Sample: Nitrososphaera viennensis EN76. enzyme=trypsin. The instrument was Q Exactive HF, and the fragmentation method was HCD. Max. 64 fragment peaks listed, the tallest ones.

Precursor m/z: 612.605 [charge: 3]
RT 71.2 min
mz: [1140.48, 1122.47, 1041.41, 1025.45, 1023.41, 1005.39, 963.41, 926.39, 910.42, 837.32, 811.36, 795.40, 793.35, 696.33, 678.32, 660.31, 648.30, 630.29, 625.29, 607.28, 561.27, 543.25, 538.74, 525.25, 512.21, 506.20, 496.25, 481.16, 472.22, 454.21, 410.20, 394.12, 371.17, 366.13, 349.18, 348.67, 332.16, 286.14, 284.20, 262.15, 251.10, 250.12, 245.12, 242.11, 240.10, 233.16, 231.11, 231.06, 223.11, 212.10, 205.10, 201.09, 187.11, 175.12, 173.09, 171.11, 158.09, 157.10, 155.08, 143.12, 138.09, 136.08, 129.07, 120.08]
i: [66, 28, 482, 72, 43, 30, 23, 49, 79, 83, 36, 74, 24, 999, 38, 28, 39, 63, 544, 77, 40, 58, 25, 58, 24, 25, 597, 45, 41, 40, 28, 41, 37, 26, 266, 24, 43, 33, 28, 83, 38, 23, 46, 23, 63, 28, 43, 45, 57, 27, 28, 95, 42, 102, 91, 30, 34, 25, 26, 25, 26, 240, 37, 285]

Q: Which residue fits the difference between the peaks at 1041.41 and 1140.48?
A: Peak-to-peak difference 99.07; matches valine (V), residue mass 99.07.

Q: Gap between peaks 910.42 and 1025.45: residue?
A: The distance between the peaks is 115.03, which fits the residue mass of aspartate (D), 115.03.

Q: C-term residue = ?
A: Arginine, written R.

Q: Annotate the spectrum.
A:
  696.33 y_6+
  496.25 y_4+
  625.29 y_5+
  1041.41 b_10+
  120.08 imm F
  349.18 y_3+
  136.08 imm Y
  175.12 y_1+
  201.09 internal AE
  173.09 internal TA
  262.15 y_2+
  910.42 y_8+
  607.28 y_5-H2O+
  795.40 y_7+
  1025.45 y_9+
  1140.48 b_11+
  630.29 b_7-H2O+
  543.25 b_6-H2O+
  223.11 internal SY-CO
  926.39 b_9+
  245.12 y_2-NH3+
  231.06 internal DD
  481.16 internal SYDD
  332.16 y_3-NH3+
  1023.41 b_10-H2O+
  472.22 b_5-H2O+
  394.12 internal YDD
  561.27 b_6+
  648.30 b_7+
  251.10 internal SY
  678.32 y_6-H2O+
  371.17 b_4-H2O+
  811.36 b_8+
  158.09 y_1-NH3+
  286.14 internal PST
  171.11 internal VA
  1122.47 b_11-H2O+
  205.10 b_2+
  155.08 internal GP
  366.13 internal SYD
  143.12 internal VA-CO
  348.67 y_6++
  793.35 b_8-H2O+
  242.11 internal GPS

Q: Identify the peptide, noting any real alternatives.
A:
1) FGPSTASYDDVAEFSSR (prob. 0.99)

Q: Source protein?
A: Putative subtilase family protein (NVIE_029250, A0A060HNZ2), residues 642 to 658.

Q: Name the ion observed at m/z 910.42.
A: m/z 910.42 is labelled y_8+, which refers to the last 8 residues (DVAEFSSR), charge 1+.

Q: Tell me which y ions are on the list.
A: y1, y2, y3, y4, y5, y6, y7, y8 and y9.